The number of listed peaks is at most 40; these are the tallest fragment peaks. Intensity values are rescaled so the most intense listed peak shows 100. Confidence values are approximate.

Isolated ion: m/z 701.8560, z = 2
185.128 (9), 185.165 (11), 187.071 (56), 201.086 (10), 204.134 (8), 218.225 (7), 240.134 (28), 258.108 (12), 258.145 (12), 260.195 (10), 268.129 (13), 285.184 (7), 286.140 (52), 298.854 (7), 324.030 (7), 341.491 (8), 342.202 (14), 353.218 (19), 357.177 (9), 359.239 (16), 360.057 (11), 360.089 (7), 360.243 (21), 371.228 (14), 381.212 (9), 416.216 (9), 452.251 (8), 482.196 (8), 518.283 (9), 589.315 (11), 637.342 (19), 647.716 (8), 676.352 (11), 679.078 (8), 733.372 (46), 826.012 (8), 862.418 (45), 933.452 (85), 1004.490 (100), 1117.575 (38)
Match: EGVIAAEGSAEELK
Reliability: 99%
Chemical formula: C59H99N15O24
Precursor error: -0.9 ppm
Intensity explained: 72%
Backbone bonds with an ion: 11 of 13
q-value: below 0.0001
Protein match: ABC-type drug export system, ATP-binding protein (CT0184, Q8KFY6)
Protein's organism: Chlorobaculum tepidum
Order taken from the database: L13-K14
Fragment assignments:
  260.195 y2
  518.283 y4
  589.315 y5
  676.352 y6
  733.372 y7
  862.418 y8
  933.452 y9
  1004.490 y10
  1117.575 y11
  637.342 y13²⁺
  187.071 b2
  286.140 b3
  371.228 y3-H2O
  268.129 b3-H2O
  381.212 b4-H2O
  452.251 b5-H2O
  258.145 a3
  185.128 internal IA
  201.086 internal AE
  258.108 internal AEG

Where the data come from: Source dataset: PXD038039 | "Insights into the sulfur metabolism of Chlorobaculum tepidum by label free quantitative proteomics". The sample was obtained from Chlorobaculum tepidum TLS. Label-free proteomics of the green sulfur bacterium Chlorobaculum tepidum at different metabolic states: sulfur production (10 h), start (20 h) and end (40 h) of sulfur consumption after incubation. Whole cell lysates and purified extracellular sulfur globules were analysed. The sample: material: whole cell lysate; time: 20 hours post incubation. The proteins underwent trypsin digestion. Peptides were fragmented with HCD.